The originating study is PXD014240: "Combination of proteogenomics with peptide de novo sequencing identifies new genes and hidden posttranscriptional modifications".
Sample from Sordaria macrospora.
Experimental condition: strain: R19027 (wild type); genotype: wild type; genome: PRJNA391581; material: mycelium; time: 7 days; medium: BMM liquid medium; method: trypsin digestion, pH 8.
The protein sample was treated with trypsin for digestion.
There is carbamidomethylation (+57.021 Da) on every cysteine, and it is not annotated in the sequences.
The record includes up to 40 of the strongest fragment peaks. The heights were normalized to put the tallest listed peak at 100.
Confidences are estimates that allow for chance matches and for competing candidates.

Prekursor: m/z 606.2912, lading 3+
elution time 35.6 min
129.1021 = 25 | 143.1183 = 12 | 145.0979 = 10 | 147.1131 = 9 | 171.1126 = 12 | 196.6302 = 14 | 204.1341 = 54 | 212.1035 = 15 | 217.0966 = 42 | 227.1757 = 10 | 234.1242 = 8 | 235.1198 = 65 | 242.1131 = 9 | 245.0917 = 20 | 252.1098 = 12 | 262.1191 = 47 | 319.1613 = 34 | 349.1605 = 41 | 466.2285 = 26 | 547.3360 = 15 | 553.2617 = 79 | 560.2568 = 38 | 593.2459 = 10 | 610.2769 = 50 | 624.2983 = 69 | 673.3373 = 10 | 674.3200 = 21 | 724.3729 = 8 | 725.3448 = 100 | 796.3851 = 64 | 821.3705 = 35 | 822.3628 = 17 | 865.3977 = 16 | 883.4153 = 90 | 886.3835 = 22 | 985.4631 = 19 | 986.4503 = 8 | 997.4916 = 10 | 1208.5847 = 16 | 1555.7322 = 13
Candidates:
1. FNPHNPNLSATASFDGK | almost certain
PTMs: none; Formula: C80H117N23O26; Explained intensity: 79%; Order not fixed by the main ion series: F1-N2, P3-N5, P6-N7
Fragment assignments: y7 (725.34) | y9 (883.42) | y5 (553.26) | y6 (624.30) | PH internal (235.12) | y8 (796.39) | y2 (204.13) | b5 (610.28) | b2 (262.12) | NPH internal (349.16) | PHNPN internal (560.26) | b7 (821.37) | y3 (319.16) | y4 (466.23) | y1-H2O (129.10) | b2-NH3 (245.09) | y9-H2O (865.40) | NP internal (212.10) | y15 (1555.73) | HN internal (252.11) | PHNPNL internal (673.34) | b5-NH3 (593.25) | y1 (147.11) | a2 (234.12)